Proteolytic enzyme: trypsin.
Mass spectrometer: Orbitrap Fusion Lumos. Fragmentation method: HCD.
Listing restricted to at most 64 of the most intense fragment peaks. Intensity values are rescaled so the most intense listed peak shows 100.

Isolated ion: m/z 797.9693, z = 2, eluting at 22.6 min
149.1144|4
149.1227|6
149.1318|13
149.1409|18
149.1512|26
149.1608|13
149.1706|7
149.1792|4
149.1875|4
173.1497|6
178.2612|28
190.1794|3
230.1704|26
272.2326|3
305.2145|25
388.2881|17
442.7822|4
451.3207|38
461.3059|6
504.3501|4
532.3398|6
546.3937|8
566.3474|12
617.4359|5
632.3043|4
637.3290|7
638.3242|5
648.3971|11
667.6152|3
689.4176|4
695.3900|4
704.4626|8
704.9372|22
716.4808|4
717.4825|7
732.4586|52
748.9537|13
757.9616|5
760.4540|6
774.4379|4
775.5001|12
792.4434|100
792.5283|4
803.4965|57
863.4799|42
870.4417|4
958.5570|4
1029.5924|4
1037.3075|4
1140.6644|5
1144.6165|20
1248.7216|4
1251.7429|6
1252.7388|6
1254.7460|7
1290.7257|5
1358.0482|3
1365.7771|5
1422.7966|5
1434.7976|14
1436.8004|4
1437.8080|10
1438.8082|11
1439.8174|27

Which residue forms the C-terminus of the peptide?
Lysine (K).

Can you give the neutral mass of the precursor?
Mass (neutral) 1593.924 Da, computed as (m/z − 1.00728) × 2.

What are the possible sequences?
ADIK[TMTpro]APEDK[TMTpro] [firm, 99%]

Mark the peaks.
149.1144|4 ?
149.1227|6 ?
149.1318|13 ?
149.1409|18 ?
149.1512|26 ?
149.1608|13 ?
149.1706|7 ?
149.1792|4 ?
149.1875|4 ?
173.1497|6 ?
178.2612|28 ?
190.1794|3 ?
230.1704|26 ?
272.2326|3 ?
305.2145|25 cleaved tag
388.2881|17 ?
442.7822|4 ?
451.3207|38 y1
461.3059|6 ?
504.3501|4 internal K[TMTpro]A
532.3398|6 ?
546.3937|8 internal IK[TMTpro]
566.3474|12 y2
617.4359|5 internal IK[TMTpro]A
632.3043|4 ?
637.3290|7 ?
638.3242|5 ?
648.3971|11 y6++
667.6152|3 ?
689.4176|4 ?
695.3900|4 y3
704.4626|8 a4
704.9372|22 y7++
716.4808|4 ?
717.4825|7 ?
732.4586|52 b4
748.9537|13 ?
757.9616|5 ?
760.4540|6 ?
774.4379|4 y4-H2O
775.5001|12 a5
792.4434|100 y4
792.5283|4 ?
803.4965|57 b5
863.4799|42 y5
870.4417|4 ?
958.5570|4 ?
1029.5924|4 b7
1037.3075|4 ?
1140.6644|5 ?
1144.6165|20 b8
1248.7216|4 ?
1251.7429|6 ?
1252.7388|6 ?
1254.7460|7 ?
1290.7257|5 ?
1358.0482|3 ?
1365.7771|5 ?
1422.7966|5 ?
1434.7976|14 ?
1436.8004|4 ?
1437.8080|10 ?
1438.8082|11 ?
1439.8174|27 ?